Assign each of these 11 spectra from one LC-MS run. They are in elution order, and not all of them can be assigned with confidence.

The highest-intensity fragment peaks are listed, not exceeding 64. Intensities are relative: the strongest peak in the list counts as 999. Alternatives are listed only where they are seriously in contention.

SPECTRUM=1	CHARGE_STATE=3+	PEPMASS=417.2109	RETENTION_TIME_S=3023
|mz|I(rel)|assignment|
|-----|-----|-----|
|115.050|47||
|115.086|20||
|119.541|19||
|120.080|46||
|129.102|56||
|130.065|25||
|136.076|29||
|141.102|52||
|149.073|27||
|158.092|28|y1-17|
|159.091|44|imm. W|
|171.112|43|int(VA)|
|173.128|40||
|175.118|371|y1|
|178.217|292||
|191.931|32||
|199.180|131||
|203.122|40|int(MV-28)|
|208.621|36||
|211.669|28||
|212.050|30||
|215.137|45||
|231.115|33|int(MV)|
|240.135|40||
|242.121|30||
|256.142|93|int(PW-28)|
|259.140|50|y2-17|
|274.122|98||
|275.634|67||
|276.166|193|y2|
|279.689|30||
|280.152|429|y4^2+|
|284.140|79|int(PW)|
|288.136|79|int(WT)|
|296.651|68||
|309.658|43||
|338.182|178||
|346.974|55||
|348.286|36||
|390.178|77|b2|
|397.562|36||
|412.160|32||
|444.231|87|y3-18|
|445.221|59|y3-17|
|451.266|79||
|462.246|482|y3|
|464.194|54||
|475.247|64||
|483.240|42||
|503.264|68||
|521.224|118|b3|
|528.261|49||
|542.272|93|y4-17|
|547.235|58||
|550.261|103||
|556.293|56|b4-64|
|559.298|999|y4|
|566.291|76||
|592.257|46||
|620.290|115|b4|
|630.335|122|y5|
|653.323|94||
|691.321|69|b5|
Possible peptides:
* M[+15.9949]K[+114.0429]MVAPWTR 85%
* MK[+114.0429]M[+15.9949]VAPWTR 15%
Positional isomers that this scan does not fully resolve.

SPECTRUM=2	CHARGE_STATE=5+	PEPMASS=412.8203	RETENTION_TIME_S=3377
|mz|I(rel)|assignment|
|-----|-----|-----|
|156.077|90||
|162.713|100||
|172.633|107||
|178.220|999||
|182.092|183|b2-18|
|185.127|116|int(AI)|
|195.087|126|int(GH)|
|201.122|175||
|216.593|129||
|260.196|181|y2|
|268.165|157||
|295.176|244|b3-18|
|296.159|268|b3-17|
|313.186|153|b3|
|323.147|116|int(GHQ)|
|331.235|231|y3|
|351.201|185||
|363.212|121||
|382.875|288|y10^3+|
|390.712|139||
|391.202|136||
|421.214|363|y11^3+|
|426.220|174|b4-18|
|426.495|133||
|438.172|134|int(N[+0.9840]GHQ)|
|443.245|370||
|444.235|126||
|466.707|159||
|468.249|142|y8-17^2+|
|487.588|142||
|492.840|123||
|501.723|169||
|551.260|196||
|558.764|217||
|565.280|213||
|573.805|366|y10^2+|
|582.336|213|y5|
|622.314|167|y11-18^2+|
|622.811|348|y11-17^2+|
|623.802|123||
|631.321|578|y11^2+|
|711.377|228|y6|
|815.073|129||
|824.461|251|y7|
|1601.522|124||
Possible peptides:
* QAIMK[+114.0429]LN[+0.9840]GHQLENHALK 90%

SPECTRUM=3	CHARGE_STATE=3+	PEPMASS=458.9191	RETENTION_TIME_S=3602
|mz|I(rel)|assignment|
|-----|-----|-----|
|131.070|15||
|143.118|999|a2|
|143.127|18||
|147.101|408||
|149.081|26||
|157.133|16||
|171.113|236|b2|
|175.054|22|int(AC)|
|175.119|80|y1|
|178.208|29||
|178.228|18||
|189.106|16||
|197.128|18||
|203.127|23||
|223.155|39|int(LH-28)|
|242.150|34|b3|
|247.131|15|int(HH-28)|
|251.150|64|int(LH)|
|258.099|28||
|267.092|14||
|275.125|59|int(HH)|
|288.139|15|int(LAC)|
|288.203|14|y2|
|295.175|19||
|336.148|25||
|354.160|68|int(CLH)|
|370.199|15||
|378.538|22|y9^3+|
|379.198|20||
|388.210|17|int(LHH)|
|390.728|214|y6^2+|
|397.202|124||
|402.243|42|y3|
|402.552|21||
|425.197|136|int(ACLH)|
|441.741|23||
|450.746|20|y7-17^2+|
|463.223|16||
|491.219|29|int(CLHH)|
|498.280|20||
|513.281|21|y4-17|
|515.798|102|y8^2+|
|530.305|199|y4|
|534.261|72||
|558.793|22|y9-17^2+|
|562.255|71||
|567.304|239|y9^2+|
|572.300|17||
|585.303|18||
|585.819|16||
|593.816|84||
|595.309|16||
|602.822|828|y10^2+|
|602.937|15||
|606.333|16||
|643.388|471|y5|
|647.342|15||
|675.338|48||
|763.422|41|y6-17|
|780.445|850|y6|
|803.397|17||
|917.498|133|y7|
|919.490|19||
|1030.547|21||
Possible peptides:
* GLACLHHLQNLR 99%

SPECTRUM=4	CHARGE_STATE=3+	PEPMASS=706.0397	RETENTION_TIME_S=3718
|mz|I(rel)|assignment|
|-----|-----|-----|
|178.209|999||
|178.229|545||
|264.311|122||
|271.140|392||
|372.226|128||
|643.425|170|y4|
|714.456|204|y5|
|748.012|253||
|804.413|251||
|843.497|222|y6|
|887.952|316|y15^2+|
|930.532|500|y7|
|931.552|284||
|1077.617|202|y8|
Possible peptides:
* VK[+114.0429]PAPDETSFSEALLK[+114.0429]R 40%

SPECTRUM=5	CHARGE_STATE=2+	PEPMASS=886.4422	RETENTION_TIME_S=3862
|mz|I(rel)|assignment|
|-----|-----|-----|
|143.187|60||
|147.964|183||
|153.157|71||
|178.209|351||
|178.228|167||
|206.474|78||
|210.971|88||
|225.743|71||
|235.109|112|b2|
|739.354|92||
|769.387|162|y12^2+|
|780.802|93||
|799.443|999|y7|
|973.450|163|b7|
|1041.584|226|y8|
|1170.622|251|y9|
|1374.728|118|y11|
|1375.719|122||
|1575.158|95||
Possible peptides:
* YAYGFEK[+114.0429]PSAIQQR 90%

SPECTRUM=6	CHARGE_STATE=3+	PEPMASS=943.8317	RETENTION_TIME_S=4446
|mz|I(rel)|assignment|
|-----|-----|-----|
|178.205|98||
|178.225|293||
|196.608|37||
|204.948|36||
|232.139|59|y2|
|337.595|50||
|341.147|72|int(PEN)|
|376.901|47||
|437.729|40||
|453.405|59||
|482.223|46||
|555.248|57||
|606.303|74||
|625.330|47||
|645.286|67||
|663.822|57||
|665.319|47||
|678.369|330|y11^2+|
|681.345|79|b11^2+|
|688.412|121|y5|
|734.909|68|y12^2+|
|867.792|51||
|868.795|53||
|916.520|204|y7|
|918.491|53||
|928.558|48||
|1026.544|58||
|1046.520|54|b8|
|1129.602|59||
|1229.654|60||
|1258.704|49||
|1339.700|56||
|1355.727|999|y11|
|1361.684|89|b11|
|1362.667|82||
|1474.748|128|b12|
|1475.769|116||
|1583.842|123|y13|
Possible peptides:
* M[+15.9949]K[+114.0429]TILSNQTVDIPENVDITLK[+114.0429]GR 25%

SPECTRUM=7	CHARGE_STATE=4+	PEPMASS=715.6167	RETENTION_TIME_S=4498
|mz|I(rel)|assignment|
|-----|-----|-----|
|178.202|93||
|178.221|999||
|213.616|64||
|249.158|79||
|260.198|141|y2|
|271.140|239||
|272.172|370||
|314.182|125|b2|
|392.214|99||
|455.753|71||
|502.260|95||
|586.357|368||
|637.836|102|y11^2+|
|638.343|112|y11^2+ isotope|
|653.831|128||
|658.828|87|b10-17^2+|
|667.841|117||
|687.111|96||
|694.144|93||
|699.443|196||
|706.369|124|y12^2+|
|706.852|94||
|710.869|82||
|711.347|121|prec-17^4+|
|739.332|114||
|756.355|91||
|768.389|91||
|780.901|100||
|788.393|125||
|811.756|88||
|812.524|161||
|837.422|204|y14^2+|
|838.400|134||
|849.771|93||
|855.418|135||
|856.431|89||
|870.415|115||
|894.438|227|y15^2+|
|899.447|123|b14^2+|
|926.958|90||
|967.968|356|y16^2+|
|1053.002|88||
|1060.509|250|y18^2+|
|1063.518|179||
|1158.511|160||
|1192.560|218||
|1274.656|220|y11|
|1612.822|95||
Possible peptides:
* AK[+114.0429]ALK[+114.0429]GQFNFDHPDAFDNELILK 40%

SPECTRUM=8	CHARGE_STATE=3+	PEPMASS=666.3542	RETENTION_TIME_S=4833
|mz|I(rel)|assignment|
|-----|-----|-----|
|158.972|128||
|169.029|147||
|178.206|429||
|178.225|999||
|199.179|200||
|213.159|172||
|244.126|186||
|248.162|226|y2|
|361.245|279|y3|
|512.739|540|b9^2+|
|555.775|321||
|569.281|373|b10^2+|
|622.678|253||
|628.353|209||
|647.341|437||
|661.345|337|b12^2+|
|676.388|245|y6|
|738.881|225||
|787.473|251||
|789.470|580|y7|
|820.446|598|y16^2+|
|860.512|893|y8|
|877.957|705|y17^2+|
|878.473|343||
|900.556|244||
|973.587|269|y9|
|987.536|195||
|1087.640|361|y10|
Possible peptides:
* K[+114.0429]N[+0.9840]GGLGHMNIALLSDLTK 90%

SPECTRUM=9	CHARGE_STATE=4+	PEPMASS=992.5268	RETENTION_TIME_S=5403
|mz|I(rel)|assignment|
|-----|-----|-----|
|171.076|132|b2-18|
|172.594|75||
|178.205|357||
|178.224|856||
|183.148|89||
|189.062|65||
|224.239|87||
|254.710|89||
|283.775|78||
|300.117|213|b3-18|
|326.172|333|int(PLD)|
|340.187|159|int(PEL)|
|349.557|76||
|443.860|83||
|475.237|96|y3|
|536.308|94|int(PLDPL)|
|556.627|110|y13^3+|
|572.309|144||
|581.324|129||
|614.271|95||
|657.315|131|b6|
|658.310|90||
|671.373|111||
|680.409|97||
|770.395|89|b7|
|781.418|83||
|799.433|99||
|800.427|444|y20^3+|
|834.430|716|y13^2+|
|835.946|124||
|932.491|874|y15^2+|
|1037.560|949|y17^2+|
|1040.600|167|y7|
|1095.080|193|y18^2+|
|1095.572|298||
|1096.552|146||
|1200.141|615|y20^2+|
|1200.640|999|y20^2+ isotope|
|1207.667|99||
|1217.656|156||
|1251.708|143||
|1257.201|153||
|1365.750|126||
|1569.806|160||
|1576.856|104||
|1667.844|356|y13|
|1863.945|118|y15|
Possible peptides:
* STEPELIQVK[+114.0429]SELPLDPLPVPTEEGNPLLK[+114.0429]HYR 35%

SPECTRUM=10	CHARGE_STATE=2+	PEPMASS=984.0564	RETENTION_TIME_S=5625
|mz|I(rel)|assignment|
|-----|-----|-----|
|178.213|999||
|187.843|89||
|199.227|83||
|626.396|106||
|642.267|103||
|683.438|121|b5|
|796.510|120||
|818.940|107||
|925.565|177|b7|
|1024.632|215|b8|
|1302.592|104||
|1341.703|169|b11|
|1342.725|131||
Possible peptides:
* ILTK[+114.0429]LLEVSDDPQVLAV 90%

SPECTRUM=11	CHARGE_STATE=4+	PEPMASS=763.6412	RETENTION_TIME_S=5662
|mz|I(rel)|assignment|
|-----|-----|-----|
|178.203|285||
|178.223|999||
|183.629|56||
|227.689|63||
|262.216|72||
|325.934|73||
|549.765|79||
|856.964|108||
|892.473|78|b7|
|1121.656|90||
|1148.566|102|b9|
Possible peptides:
* K[+114.0429]ALQEAHQQALDDLQVEEDKVNSLSK picked at isotope +1 45%
* KALQEAHQQALDDLQVEEDK[+114.0429]VNSLSK picked at isotope +1 15%
Positional isomers that this scan does not fully resolve.

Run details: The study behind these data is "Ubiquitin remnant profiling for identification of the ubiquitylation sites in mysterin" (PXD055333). The biological source of the sample is Homo sapiens. Experimental condition: strain: HEK293T; material: cells; extract: K-ε-GG ubiquitin remnant peptide enrichment. Enzymatic digestion was performed using trypsin. MS2 spectra: HCD, acquired on Orbitrap Fusion Lumos.